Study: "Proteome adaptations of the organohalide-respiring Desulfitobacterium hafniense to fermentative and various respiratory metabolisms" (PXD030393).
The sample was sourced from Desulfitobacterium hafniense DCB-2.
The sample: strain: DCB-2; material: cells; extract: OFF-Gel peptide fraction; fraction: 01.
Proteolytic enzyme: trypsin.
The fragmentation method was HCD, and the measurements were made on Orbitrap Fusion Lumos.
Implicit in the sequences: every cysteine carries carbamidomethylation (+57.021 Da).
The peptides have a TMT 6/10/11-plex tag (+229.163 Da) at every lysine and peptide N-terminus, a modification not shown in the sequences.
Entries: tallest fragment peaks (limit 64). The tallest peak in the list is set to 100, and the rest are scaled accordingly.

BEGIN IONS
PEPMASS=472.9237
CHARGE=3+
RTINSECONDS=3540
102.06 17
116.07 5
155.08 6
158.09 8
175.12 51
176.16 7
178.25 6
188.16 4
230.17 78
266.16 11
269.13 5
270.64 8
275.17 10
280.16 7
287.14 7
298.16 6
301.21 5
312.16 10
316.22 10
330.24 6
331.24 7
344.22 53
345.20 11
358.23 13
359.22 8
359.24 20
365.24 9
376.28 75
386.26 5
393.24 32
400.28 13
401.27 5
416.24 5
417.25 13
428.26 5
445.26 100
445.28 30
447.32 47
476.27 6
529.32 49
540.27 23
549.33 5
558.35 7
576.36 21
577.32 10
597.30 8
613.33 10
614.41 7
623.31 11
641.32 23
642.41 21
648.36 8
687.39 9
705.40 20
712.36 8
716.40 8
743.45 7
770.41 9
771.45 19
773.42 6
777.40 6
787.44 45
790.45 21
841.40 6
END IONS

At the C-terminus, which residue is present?
The residue is lysine (K).

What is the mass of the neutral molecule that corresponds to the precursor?
The neutral mass is 1415.749 Da, from (m/z − 1.00728) × 3.

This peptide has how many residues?
Length: 8 residues.

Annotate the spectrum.
376.28 y1 | 447.32 y2 | 576.36 y3 | 705.40 y4 | 393.24 b1 | 540.27 b2 | 641.32 b3 | 712.36 b4 | 841.40 b5 | 558.35 y3-18 | 687.39 y4-18 | 476.27 b2-64 | 577.32 b3-64 | 623.31 b3-18 | 648.36 b4-64 | 777.40 b5-64 | 365.24 a1 | 613.33 a3 | 102.06 immonium E | 230.17 intact tag

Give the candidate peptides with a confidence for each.
#1 YM[+15.9949]TAEEAK [0.99]

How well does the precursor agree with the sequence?
The error is +8.5 ppm relative to the theoretical m/z of 472.9197.

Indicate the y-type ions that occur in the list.
y1, y2, y3 and y4.

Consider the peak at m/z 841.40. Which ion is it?
You are looking at b5 at m/z 841.40, which corresponds to the first 5 residues (YMTAE), charge 1+.

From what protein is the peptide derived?
ATP-dependent Clp protease proteolytic subunit 2 (clpP2, Q24S49), residues 178 to 185.